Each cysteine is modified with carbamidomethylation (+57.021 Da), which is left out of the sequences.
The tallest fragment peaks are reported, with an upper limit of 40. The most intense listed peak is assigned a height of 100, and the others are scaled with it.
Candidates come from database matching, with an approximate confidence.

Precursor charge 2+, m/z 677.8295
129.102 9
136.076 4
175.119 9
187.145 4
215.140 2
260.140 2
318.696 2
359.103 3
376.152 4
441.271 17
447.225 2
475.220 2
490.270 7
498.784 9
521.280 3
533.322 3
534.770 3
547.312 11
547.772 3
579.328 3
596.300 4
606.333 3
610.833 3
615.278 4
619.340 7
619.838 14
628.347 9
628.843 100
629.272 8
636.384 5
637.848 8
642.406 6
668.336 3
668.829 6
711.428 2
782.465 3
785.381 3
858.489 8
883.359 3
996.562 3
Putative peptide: YPDVAS[Phospho]PTLRR, 98%
Modified residues: phosphorylation on S6 | Molecular formula: C56H92N17O20P | Monoisotopic mass: 1353.6442 Da | Mass error: +0.2 ppm | Share of listed intensity explained: 65% | Bond coverage: 6 of 10 | Observed mass: 1353.644 Da
Peak labels: y1 (175.119) | y5 (642.406) | y9++ (547.772) | y10++ (596.300) | b3 (376.152) | b4 (475.220) | y6-H3PO4 (711.428) | y7-H3PO4 (782.465) | y8-H3PO4++ (441.271) | y9-H3PO4 (996.562) | y9-H3PO4++ (498.784) | y10-H3PO4++ (547.312) | b6-H3PO4 (615.278) | a4 (447.225) | prec-H3PO4++ (628.843) | prec-H2O++ (668.829) | int. TL-CO (187.145) | int. TL (215.140) | Y immonium (136.076)

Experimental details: The study's record names Saccharomyces cerevisiae and Homo sapiens. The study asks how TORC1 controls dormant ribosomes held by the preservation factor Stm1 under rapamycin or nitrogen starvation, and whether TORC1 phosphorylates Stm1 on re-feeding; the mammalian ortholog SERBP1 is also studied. These spectra were measured on Orbitrap Fusion Lumos.